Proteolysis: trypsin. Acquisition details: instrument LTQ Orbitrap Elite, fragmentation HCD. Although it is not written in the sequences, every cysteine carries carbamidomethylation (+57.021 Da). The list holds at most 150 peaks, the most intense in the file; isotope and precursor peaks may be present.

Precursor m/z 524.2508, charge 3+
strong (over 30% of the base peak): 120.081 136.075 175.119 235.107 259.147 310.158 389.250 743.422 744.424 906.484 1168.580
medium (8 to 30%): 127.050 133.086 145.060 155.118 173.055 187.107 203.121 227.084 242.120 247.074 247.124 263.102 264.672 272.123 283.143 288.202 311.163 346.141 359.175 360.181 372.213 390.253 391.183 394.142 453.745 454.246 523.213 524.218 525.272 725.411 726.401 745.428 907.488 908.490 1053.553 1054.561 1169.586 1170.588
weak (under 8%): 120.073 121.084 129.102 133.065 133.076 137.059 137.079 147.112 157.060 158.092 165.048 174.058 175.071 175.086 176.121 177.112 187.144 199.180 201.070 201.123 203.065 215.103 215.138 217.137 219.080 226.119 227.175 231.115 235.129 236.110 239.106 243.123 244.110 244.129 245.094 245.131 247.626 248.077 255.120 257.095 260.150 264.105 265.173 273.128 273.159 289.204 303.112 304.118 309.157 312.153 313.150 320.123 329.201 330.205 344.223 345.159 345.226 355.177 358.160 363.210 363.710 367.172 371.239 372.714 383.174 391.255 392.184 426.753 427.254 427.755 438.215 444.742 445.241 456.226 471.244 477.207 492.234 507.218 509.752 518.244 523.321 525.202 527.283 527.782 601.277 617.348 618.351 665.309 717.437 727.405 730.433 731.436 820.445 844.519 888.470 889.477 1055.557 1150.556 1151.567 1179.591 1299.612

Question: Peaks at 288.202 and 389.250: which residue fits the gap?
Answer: Difference 101.048, in line with threonine (T) (residue mass 101.048).

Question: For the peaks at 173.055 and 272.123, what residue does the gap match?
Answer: Delta = 99.068; match: valine (V) (residue mass 99.068).

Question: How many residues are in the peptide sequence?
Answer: It has 11 residues.

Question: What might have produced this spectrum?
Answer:
#1 GDVMDFYK[Biotin]TLR (90%)

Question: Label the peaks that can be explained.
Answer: y3 389.250; y4 743.422; y5 906.484; y1 175.119; Imm-Y 136.075; Imm-F 120.081; y4 M+1 744.424; internal DF-CO 235.107; y7 1168.580; y2 288.202; y5 M+1 907.488; y6 1053.553; b3 272.123; internal MD 247.074; y7 M+1 1169.586; y3 M+1 390.253; internal VM-CO 203.121; y5++ 453.745; b2 173.055; y4++ 372.213; y6 M+1 1054.561; y4 M+2 745.428; internal DVM 346.141; internal DV-CO 187.107; internal MDF 394.142; y5++ M+1 454.246; a2 145.060; y4-H2O 725.411; y5 M+2 908.490; internal DF 263.102; y7 M+2 1170.588; y4-NH3 726.401; internal MD-CO 219.080; internal TL-CO 187.144; precursor-H2O+++ 518.244; b2 M+1 174.058; y3-H2O 371.239; y6 M+2 1055.557; a3 244.129; y6++ 527.283; internal VM 231.115; y4-H2O++ 363.210; y5-H2O 888.470; y1-NH3 158.092; internal FYK[Biotin] 665.309; Imm-F M+1 121.084; internal DF-CO M+1 236.110; y5-H2O++ 444.742; y2 M+1 289.204; internal TL 215.138; y6++ M+1 527.782; y8 1299.612; internal K[Biotin]T-H2O 438.215; y4-H2O++ M+1 363.710; b3 M+1 273.128; y5-H2O M+1 889.477; Imm-Y M+1 137.079; y3 M+2 391.255; internal K[Biotin]T 456.226; internal MD M+1 248.077; y1 M+1 176.121; y5-H2O++ M+1 445.241; internal DV 215.103; y4-NH3 M+1 727.405; y4++ M+1 372.714; internal DF M+1 264.105; a3 M+1 245.131

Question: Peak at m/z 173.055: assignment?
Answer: The peak at m/z 173.055 comes from b2, that is, the first 2 residues (GD), charge 1+.